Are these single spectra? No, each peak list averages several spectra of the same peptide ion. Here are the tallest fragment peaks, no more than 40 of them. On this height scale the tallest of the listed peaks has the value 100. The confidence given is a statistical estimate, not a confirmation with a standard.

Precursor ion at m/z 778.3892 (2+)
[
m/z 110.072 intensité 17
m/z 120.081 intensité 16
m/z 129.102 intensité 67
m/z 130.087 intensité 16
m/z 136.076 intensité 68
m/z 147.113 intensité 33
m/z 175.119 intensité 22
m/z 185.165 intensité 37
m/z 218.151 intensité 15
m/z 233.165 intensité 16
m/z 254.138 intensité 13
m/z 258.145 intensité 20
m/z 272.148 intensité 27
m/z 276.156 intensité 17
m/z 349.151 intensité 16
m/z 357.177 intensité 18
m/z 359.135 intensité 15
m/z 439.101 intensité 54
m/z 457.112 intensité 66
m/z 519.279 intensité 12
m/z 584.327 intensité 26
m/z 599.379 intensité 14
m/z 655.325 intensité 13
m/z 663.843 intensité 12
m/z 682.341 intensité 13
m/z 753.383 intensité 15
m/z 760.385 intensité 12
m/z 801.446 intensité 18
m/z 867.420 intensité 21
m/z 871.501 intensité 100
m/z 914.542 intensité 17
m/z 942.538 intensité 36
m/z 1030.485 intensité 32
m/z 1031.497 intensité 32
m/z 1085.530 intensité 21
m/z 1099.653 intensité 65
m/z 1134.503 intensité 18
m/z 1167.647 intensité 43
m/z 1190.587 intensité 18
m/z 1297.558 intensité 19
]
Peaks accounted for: 175.119 y1, 871.501 y9, 942.538 y10, 1167.647 y12, 584.327 y12++
Ranking:
* N[Deamidated]TGN[Deamidated]PQAPGTLIGASR	fairly confident, 90%
PTMs: deamidation on N1 and deamidation on N4
Formula: C64H106N20O25
Monoisotopic mass: 1554.7638 Da

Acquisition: The analysed material came from Escherichia coli. The spectra were recorded with HCD fragmentation.